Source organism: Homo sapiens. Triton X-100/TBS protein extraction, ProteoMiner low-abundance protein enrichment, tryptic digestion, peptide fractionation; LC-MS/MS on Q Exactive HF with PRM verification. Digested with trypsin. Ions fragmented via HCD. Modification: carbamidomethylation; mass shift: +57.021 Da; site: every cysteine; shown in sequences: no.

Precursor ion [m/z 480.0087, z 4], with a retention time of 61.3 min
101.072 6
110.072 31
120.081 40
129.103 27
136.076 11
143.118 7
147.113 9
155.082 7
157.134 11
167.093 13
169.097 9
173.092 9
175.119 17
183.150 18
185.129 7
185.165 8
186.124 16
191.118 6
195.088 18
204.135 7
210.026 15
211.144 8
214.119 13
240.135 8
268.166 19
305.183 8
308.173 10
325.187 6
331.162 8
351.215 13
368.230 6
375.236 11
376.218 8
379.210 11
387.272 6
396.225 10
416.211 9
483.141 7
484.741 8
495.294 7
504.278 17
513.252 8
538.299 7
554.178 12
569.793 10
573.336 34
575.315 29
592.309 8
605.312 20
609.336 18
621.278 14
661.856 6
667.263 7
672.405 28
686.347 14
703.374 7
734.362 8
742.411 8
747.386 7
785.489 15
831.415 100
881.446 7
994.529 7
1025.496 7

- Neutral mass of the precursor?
  Neutral mass: 1916.006 Da; formula: (m/z − 1.00728) × 4.

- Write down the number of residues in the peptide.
  The peptide has 20 residues.

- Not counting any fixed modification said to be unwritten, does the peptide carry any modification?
  No.

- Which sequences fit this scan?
  VNPLGGAVALGHPLGCTGAR, 99%

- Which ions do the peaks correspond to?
  175.119 → y1+
621.278 → y6+
734.362 → y7+
831.415 → y8+
416.211 → y8++
484.741 → y9++
1025.496 → y10+
513.252 → y10++
569.793 → y11++
605.312 → y12++
747.386 → y16++
214.119 → b2+
538.299 → b6+
609.336 → b7+
592.309 → b7-NH3+
186.124 → a2+
268.166 → int PLG
308.173 → int LGH
325.187 → int NPL
379.210 → int ALGH
396.225 → int PLGGA
495.294 → int PLGGAV
110.072 → imm. H
Probable second peptide in the scan: ATLVADLVR/2 at m/z 479.29, with b2+ 173.092, y3+ 387.272, y5+ 573.336, y6+ 672.405, y7+ 785.489